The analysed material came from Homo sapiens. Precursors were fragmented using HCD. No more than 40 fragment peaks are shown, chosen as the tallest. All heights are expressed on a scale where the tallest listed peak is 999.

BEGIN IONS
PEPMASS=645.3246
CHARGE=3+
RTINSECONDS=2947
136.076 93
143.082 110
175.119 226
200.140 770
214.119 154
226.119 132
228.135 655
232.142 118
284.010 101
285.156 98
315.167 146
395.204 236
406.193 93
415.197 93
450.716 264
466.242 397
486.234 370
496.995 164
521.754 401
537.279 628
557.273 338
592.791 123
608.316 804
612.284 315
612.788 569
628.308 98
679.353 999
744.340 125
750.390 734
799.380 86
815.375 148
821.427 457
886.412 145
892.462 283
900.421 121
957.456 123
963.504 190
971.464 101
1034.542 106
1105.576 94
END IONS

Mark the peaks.
- y1 +R, 175.119
- y2 +G, 232.142
- y3 +Y, 395.204
- y4 +A, 466.242
- y5 +A, 537.279
- y6 +A, 608.316
- y7 +A, 679.353
- y8 +A, 750.390
- y9 +A, 821.427
- y10 +A, 892.462
- y11 +A, 963.504
- y12 +A, 1034.542
- y13 +A, 1105.576
- b2 +NI, 228.135
- b3 +S, 315.167
- b9, 900.421
- b10 +A, 971.464
- a2, 200.140
- internal-AA, 143.082
- internal-AAA, 214.119
- internal-PQ, 226.119
- internal-AAAA, 285.156
- imm(Y), 136.076

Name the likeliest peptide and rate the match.
NISPQMSAAAAAAAAAAAYGR
Reliability: secure, 99%